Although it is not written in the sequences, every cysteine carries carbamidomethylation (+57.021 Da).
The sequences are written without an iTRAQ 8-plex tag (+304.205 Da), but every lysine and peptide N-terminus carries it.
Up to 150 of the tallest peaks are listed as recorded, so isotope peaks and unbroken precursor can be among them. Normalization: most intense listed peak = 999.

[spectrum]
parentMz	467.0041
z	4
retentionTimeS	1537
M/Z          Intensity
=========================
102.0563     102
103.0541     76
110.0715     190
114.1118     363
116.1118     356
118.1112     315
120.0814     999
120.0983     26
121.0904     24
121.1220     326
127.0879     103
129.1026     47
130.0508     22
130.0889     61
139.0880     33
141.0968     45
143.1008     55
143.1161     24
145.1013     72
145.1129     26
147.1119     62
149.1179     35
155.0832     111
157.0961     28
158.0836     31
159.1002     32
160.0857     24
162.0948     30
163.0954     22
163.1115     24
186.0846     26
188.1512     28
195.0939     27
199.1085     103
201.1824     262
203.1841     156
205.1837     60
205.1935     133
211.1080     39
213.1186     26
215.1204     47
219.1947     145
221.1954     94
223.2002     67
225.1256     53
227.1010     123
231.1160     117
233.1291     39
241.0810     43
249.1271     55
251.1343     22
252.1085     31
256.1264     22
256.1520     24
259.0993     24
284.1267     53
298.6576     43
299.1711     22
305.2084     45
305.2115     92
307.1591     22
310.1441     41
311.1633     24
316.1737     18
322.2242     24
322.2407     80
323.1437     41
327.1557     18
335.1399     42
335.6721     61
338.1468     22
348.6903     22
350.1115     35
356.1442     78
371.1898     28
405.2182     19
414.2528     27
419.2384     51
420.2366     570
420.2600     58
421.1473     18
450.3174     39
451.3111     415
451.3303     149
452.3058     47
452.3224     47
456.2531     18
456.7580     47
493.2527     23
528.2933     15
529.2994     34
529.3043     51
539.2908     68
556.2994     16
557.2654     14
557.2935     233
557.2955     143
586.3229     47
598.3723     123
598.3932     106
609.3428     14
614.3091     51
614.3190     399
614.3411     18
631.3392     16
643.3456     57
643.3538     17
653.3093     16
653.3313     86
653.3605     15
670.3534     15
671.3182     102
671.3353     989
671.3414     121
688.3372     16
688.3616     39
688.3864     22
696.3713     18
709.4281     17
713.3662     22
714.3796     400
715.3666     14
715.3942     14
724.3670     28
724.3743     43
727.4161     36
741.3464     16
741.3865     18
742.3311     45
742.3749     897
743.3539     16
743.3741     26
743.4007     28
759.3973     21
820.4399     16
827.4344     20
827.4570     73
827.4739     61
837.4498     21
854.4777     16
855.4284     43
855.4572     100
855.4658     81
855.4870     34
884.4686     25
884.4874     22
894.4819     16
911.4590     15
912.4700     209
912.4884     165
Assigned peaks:
- 110.0715: immonium H
- 114.1118: tag reporter
- 116.1118: tag reporter
- 118.1112: tag reporter
- 121.1220: tag reporter
- 186.0846: internal GGA
- 252.1085: internal HGG
- 298.6576: b3-H2O^2+
- 299.1711: internal GGAL
- 305.2115: tag ion
- 323.1437: internal HGGA
- 356.1442: internal PEE
- 420.2366: b1
- 451.3111: y1
- 529.3043: a2
- 539.2908: b2-H2O
- 557.2955: b2
- 586.3229: a3
- 598.3932: y2
- 614.3190: b3
- 643.3456: a4
- 653.3313: b4-H2O
- 671.3414: b4
- 709.4281: y3-H2O
- 714.3796: y11-H2O^2+
- 724.3670: b5-H2O
- 727.4161: y3
- 742.3749: b5
- 743.3741: b5 13C
- 837.4498: b6-H2O
- 855.4658: b6
- 884.4874: a7
- 894.4819: b7-H2O
- 912.4884: b7
Ranking:
* DHGGALGPEEFK, 0.99
Modifications: only the fixed ones; Precursor mass error: -3.6 ppm; Intensity explained: 43%; Backbone bonds with an ion: 10 of 11; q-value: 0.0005; From protein: Actinin alpha 4 (ACTN4, A0ABI8AA22); Taxon: Felis catus; Order taken from the database: P8-E9

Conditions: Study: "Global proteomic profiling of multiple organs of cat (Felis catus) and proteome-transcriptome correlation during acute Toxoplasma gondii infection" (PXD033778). Species sampled: Felis catus. Sample details: time: 7 days post-infection. Protease for the digest: trypsin. Source instrument: TripleTOF 5600.